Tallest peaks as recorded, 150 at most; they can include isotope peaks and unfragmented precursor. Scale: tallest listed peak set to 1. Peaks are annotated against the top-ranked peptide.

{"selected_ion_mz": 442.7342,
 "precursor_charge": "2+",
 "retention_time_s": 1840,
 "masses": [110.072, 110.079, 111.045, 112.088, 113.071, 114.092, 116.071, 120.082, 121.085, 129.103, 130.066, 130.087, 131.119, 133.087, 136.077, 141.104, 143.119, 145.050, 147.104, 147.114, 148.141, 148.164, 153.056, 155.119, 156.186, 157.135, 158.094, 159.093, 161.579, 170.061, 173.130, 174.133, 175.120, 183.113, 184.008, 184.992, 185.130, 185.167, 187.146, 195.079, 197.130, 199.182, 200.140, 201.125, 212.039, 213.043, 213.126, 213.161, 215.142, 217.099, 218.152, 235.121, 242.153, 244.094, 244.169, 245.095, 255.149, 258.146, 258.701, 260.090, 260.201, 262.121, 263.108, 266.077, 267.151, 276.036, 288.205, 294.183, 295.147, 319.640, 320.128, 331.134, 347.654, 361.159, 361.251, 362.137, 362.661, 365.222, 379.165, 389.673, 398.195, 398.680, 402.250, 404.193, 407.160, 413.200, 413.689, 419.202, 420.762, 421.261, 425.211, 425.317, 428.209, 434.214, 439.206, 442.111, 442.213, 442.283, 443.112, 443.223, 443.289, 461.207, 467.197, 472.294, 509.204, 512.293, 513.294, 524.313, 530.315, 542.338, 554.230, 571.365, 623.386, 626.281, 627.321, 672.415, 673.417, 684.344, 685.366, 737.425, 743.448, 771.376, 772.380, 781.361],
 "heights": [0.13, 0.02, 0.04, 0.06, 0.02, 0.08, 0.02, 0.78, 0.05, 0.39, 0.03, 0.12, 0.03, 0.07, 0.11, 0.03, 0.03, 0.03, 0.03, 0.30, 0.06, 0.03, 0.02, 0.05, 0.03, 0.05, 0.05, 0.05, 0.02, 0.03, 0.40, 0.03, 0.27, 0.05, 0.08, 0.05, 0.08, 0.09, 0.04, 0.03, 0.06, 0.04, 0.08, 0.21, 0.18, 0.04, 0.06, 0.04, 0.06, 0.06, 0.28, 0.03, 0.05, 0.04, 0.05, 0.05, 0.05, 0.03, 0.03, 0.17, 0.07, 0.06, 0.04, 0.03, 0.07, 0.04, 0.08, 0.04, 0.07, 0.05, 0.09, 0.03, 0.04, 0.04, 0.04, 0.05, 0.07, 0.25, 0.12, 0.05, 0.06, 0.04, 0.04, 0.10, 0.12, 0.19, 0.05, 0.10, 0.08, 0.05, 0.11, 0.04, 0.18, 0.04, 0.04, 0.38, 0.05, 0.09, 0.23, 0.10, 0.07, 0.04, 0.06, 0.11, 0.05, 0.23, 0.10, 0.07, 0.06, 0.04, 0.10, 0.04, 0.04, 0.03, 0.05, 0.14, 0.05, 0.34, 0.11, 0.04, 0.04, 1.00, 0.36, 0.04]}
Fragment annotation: 120.08 (imm F); 121.09 (imm F isotope); 129.10 (y1-H2O+); 130.09 (y1-NH3+); 147.11 (y1+); 173.13 (a2+); 174.13 (a2+ isotope); 183.11 (b2-H2O+); 200.14 (y2-H2O+); 201.13 (b2+); 218.15 (y2+); 258.15 (b3+); 260.09 (SGD internal); 320.13 (GDF internal); 365.22 (y3+); 407.16 (SGDF internal); 434.21 (parent-NH3++); 467.20 (GDFF internal); 512.29 (y4+); 513.29 (y4+ isotope); 627.32 (y5+); 684.34 (y6+); 771.38 (y7+); 772.38 (y7+ isotope)
Proposed sequence: ISGDFFAK, probability 99%
Intensity explained: 46%
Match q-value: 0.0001
Precursor neutral mass: 883.454 Da
Order taken from the database: none

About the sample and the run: Enzyme: trypsin. Peptides were fragmented with HCD and the spectra were recorded on Orbitrap Fusion.